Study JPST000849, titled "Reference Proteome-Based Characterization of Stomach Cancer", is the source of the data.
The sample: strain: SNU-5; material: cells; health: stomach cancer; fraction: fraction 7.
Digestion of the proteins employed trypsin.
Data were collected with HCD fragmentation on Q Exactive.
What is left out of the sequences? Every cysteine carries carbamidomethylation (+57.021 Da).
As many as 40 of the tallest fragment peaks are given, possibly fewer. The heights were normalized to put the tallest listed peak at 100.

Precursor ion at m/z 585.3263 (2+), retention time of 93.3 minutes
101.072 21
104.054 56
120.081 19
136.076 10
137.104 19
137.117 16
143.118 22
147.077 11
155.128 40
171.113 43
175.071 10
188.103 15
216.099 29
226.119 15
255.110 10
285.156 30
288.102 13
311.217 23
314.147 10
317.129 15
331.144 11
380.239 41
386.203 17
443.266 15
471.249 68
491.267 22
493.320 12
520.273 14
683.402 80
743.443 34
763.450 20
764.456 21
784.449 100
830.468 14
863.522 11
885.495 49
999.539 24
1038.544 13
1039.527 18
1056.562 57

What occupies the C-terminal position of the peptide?
Lysine, i.e. K.

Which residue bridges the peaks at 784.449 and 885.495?
The observed gap, 101.046, agrees with the residue mass of threonine (T), 101.048.

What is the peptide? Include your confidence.
LGNTTVICGVK[+8.0142] 99%

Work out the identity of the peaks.
784.449: y7+ | 683.402: y6+ | 471.249: y4+ | 1056.562: y10+ | 885.495: y8+ | 171.113: b2+ | 155.128: y1+ | 285.156: b3+ | 216.099: int. NT | 999.539: y9+ | 311.217: y3+ | 143.118: a2+ | 491.267: y9-H2O++ | 1039.527: y10-NH3+ | 386.203: b4+ | 137.117: y1-H2O+ | 188.103: int. NT-CO | 317.129: int. CGV | 520.273: y10-NH3++ | 1038.544: y10-H2O+ | 331.144: int. ICG

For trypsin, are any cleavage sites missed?
Zero missed sites.

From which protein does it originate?
Exosome complex component RRP43 (EXOSC8, Q96B26), residues 53 to 63.